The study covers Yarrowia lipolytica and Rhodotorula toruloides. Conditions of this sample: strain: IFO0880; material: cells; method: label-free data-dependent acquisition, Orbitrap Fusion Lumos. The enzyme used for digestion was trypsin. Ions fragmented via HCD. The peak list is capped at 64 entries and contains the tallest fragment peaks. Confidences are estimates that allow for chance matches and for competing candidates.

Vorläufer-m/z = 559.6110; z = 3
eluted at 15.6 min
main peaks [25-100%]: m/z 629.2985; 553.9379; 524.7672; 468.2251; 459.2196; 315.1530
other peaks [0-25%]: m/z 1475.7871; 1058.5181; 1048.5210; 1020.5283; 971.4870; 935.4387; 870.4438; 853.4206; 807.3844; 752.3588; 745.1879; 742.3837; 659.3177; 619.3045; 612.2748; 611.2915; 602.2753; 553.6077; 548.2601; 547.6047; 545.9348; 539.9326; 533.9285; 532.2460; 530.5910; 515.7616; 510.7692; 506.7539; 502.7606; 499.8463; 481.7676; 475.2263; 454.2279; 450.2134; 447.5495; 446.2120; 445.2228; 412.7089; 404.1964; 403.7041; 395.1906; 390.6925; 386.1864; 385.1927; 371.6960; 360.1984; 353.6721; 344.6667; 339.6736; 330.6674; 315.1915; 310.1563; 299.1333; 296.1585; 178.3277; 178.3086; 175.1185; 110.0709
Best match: NRNPHSTQLPGN(deam)GQR
Chance of being right: 99%
Also possible: nothing close
Mods: deamidation on N12; Chemical formula: C67H109N27O24; Calculated monoisotopic mass: 1675.8139 Da; Mass error: -1.6 ppm; Bond coverage: 10 of 14; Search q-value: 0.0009; Measured neutral mass: 1675.811 Da
Annotated peaks: 110.0709 imm. H | 175.1185 y1 | 310.1563 b5++ | 315.1530 y6++ | 344.6667 b6-H2O++ | 353.6721 b6++ | 360.1984 y3 | 371.6960 y7++ | 385.1927 b3 | 395.1906 b7-H2O++ | 404.1964 b7++ | 459.2196 b8-H2O++ | 468.2251 b8++ | 475.2263 y4 | 515.7616 b9-H2O++ | 524.7672 b9++ | 532.2460 y5 | 553.6077 precursor-H2O+++ | 553.9379 precursor-NH3+++ | 602.2753 b5-NH3 | 612.2748 y6-NH3 | 619.3045 b5 | 629.2985 y6 | 659.3177 b12++ | 742.3837 y7 | 807.3844 b7 | 853.4206 y8-NH3 | 870.4438 y8 | 935.4387 b8 | 971.4870 y9 | 1020.5283 a9 | 1048.5210 b9 | 1058.5181 y10